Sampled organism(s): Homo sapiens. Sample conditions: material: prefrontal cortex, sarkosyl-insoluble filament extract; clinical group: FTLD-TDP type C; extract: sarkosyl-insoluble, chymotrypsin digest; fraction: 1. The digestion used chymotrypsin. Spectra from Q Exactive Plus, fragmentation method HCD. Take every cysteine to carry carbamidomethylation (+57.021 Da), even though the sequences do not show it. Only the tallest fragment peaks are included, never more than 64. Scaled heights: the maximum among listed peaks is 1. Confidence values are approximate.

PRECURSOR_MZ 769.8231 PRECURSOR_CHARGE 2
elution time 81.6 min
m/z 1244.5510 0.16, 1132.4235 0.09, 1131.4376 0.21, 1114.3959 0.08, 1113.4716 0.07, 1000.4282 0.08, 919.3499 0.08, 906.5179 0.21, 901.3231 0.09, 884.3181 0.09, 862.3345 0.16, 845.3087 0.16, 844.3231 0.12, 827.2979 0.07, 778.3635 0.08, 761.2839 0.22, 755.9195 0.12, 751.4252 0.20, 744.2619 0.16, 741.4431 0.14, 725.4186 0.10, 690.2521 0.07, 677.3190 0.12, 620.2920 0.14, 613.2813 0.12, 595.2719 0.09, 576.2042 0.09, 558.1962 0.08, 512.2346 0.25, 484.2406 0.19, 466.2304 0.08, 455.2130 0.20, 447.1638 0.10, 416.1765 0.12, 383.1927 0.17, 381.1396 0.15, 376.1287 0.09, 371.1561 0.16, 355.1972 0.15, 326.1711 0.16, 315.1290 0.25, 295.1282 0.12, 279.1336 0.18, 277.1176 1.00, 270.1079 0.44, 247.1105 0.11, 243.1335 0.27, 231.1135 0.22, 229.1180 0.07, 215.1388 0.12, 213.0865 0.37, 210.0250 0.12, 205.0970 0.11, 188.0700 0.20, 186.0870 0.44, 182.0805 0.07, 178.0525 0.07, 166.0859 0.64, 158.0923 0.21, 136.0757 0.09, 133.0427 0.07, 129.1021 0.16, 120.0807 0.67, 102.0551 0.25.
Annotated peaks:
ion	m/z
y(1) +F	166.0859
y(2) +E	295.1282
y(5) +PDL	620.2920
y(6) +G	677.3190
y(7) +T	778.3635
b(2) +NA	186.0870
b(3) +E	315.1290
b(4) +T	416.1765
b(5) +C	576.2042
b(6) +N	690.2521
b(7) +A	761.2839
b(8) +T	862.3345
b(9) +G	919.3499
b(11) +PD	1131.4376
y(2)-H2O	277.1176
b(5)-H2O	558.1962
b(7)-NH3	744.2619
b(8)-H2O	844.3231
b(8)-NH3	845.3087
a(2)	158.0923
int(PD)	213.0865
int(LE-CO)	215.1388
int(DL)	229.1180
int(LE)	243.1335
int(GPD)	270.1079
int(PDL)	326.1711
int(TGPD)	371.1561
int(TCN)	376.1287
int(GPDL)	383.1927
int(TCNA)	447.1638
int(PDLE)	455.2130
immonium E	102.0551
immonium F	120.0807
immonium C(cam)	133.0427
Rank 1: NAETCNATGPDLEF
Certainty: 0.99
Competing matches: none
PTMs: only the fixed ones
Error: -2.5 ppm
Cleavages seen: 11 of 13
Protein: WD repeat-containing protein 47 (WDR47, O94967)
Protein positions: 691-704
Organism: Homo sapiens
Observed mass: 1537.632 Da
Order taken from the database: N1-A2, P10-D11